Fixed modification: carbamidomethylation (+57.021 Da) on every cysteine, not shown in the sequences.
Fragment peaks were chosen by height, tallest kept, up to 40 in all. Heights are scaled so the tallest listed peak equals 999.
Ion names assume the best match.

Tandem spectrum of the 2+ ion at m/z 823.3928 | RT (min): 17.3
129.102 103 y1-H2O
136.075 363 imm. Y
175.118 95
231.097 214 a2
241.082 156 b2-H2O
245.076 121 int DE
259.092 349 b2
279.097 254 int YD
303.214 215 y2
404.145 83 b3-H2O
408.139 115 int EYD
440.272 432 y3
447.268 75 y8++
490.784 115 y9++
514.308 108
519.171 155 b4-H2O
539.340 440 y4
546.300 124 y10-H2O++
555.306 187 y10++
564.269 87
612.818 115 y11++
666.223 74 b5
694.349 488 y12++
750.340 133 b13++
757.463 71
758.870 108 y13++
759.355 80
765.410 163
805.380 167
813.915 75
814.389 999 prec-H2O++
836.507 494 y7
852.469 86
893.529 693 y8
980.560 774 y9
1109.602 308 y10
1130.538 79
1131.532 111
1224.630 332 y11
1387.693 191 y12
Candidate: Q(+0.98)EYDESGPSIVHRK (prob. 99%)
Mods: deamidation on Q1
Chemical formula: C70H108N20O26
Mass error: -2.0 ppm
Intensity explained: 88%
Bond coverage: 11 of 13
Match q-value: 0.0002
Observed mass: 1644.771 Da

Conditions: Derived from Homo sapiens. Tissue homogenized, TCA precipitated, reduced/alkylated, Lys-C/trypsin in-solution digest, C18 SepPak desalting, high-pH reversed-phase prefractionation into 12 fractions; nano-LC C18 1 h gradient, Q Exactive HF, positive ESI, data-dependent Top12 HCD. Proteins were cut into peptides with trypsin. The spectra were recorded with HCD fragmentation.